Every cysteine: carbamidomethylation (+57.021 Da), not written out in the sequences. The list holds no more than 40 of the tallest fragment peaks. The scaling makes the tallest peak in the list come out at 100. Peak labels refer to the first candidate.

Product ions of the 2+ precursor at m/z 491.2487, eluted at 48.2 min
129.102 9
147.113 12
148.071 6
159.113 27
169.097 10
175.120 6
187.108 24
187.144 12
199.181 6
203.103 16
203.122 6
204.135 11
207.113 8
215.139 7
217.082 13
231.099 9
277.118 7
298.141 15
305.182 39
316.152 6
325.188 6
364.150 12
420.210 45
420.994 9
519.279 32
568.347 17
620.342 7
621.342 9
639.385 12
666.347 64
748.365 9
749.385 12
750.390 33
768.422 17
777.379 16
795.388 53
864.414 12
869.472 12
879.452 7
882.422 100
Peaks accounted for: 147.113 y1 +K, 204.135 y2 +G, 305.182 y3 +T, 420.210 y4 +D, 519.279 y5 +V, 666.347 y6 +F, 795.388 y7 +E, 882.422 y8 +S, 187.108 b2 +VS, 316.152 b3 +E, 129.102 y1-H2O, 777.379 y7-H2O, 864.414 y8-H2O, 169.097 b2-H2O, 298.141 b3-H2O, 159.113 a2, 217.082 internal SE, 277.118 internal EF, 364.150 internal SEF
Proposed peptide: VSEFVDTGK
Certainty: secure, 99%
Runners-up: nothing close
Chemical formula: C43H68N10O16 | Calculated monoisotopic mass: 980.4815 Da | Share of listed intensity explained: 69% | Bond coverage: 8 of 8 | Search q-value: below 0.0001 | Source protein: ABC transporter domain-containing protein (pmp-5, H2L034) | Residues: 343-351 | Taxon: Caenorhabditis elegans | Order taken from the database: none

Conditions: The origin of the sample is Caenorhabditis elegans. enzyme=trypsin. Mass spectrometer: Orbitrap Fusion Lumos. Fragmentation method: HCD.